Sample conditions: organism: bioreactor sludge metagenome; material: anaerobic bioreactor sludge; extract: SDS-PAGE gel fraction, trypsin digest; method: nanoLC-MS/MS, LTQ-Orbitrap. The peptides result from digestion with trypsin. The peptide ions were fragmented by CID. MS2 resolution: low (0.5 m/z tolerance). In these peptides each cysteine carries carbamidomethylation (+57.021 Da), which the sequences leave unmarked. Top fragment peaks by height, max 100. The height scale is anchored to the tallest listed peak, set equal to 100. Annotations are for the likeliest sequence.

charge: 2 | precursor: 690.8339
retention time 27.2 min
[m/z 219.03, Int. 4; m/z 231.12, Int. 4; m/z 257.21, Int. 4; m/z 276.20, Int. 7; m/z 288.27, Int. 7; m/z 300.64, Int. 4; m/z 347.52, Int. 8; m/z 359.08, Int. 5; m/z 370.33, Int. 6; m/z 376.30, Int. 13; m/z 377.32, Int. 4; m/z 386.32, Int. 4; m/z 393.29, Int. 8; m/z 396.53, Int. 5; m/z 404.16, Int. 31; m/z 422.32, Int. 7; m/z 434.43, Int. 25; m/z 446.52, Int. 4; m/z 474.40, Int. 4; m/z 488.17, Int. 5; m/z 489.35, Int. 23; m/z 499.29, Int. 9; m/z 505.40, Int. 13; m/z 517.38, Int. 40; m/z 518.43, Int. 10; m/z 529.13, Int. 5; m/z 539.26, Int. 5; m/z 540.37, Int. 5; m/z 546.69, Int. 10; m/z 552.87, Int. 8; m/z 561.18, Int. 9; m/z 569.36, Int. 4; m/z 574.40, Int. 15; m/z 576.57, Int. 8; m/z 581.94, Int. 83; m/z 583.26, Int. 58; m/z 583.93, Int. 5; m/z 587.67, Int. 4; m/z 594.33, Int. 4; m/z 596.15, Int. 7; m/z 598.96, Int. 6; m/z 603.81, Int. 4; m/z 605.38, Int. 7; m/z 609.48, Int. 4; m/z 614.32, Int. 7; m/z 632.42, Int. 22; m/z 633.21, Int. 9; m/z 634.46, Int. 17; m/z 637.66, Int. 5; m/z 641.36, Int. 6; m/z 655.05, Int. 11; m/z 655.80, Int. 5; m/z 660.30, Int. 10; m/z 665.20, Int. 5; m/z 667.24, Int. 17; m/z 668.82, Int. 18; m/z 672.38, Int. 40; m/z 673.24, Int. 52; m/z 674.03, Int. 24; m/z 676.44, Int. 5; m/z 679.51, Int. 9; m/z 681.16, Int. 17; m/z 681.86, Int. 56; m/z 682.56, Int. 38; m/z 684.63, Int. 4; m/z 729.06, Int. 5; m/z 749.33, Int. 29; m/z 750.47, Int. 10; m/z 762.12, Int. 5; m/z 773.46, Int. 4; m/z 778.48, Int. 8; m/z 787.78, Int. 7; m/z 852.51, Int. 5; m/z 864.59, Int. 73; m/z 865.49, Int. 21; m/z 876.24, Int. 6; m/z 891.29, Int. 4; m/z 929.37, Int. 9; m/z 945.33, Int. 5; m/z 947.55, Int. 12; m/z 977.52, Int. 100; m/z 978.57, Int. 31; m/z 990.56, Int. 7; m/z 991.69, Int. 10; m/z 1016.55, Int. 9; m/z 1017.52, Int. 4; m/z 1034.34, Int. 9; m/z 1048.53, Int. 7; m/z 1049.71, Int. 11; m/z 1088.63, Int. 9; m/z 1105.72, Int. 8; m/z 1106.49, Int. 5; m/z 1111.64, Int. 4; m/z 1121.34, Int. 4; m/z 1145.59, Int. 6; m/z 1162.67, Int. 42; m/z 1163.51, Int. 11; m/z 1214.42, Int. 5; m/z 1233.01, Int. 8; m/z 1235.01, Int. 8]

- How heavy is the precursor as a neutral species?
  Result 1379.653 Da; calc: (m/z − 1.00728) × 2.

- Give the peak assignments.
  434.43 [y4] | 505.40 [y5] | 634.46 [y6] | 749.33 [y7] | 864.59 [y8] | 977.52 [y9] | 1048.53 [y10] | 1105.72 [y11] | 1162.67 [y12] | 581.94 [y12^2] | 276.20 [b3] | 404.16 [b5] | 517.38 [b6] | 632.42 [b7] | 947.55 [b10] | 1088.63 [y11-NH3] | 1145.59 [y12-NH3] | 386.32 [b5-H2O] | 499.29 [b6-H2O] | 614.32 [b7-H2O] | 1016.55 [b11-H2O] | 376.30 [a5] | 489.35 [a6 or y9^2] | 681.86 [prec-H2O^2] | 518.43 [b6 M+1] | 750.47 [y7 M+1] | 865.49 [y8 M+1] | 978.57 [y9 M+1] | 1017.52 [b11-H2O M+1] | 1163.51 [y12 M+1]

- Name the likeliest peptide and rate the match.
  AFGGALDDEASSIK (confident)

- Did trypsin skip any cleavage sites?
  None present.

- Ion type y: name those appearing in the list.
  y4, y5, y6, y7, y8, y9, y10, y11 and y12.

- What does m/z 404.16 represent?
  Peak at m/z 404.16, assigned b5: the first 5 residues (AFGGA), charge 1+.

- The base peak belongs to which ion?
  m/z 977.52 is due to y9, that is, the last 9 residues (LDDEASSIK), charge 1+.